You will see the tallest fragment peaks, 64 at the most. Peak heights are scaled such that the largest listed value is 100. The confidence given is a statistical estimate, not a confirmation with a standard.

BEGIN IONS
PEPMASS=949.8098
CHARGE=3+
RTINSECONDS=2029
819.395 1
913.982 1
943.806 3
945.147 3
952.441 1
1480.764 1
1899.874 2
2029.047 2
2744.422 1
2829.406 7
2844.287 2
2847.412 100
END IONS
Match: ELNDKGIKTEQLQLDTAMWDTAQAK
Probability correct: 0.60
Other candidates: n/a
Neutral mass: 2846.408 Da
Annotation: 819.40 -> y7, 913.98 -> b16++, 2029.05 -> b18, 1480.76 -> b13-NH3, 943.81 -> precursor-H2O+++, 2847.41 -> precursor

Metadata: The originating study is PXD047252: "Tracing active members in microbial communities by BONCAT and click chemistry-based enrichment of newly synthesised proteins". The study covers Saccharomyces cerevisiae and Escherichia coli str. K-12 substr. W3110. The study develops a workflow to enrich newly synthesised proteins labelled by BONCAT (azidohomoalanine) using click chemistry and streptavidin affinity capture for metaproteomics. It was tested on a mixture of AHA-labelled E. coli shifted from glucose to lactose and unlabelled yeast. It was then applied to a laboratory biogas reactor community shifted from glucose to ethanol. Conditions of this sample: extract: newly synthesised protein eluate (amino acid-blocked streptavidin beads). Proteolysis was carried out with trypsin. Analysis was carried out on Bruker Daltonics timsTOF series.